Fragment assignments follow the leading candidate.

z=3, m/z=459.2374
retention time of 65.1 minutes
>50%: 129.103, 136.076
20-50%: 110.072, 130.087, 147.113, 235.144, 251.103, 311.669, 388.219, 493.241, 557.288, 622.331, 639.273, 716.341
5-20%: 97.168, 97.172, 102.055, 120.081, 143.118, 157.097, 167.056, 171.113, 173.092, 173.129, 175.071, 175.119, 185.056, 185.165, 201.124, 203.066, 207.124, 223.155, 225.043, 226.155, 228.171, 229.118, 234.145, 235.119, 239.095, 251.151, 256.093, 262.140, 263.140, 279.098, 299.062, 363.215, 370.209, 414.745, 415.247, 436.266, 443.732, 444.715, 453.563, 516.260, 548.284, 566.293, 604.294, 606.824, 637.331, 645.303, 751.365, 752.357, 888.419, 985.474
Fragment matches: y1 +K at 147.113; y2 +D at 262.140; y5 +NVE at 604.294; y6 +F at 751.365; y7 +H at 888.419; y7^2 at 444.715; y8 +P at 985.474; y8^2 at 493.241; y9^2 +K at 557.288; y10^2 +V at 606.824; b2 +YV at 263.140; b7^2 at 443.732; y1-H2O at 129.103; y1-NH3 at 130.087; y9-H2O^2 at 548.284; a2 at 235.144; p-NH3^3 at 453.563; internal VE-CO at 201.124; internal PH-CO at 207.124; internal KP at 226.155; internal VK at 228.171; internal VE at 229.118; internal PH at 235.119; internal KPH at 363.215; Imm-E at 102.055; Imm-H at 110.072; Imm-F at 120.081; Imm-Y at 136.076
ID: YVKPHFNVEDK
Match confidence: near certain, 99%
Modifications: none; Formula: C64H94N16O18; Mass error: -2.1 ppm; Share of listed intensity explained: 56%; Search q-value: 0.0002; Protein: Bleomycin hydrolase (Dmel\CG1440, X2JEJ0); Location: 354-364; Species: Drosophila melanogaster; Measured neutral mass: 1374.690 Da; Order taken from the database: V8-E9
Likely also present: HLDTDGLPHPGSK [z=3] - y2 at 234.145; b2 at 251.151; y4 at 388.219; y6 at 622.331; b6 at 639.273; b7 at 752.357

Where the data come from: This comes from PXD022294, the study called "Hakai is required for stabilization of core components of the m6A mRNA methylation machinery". Species sampled: Drosophila melanogaster. Sample conditions: strain: S2R+; material: cells; genotype: control knockdown (lacZ dsRNA). Protein digestion was performed with trypsin. The instrument in this experiment was Q Exactive Plus; ions were fragmented by HCD.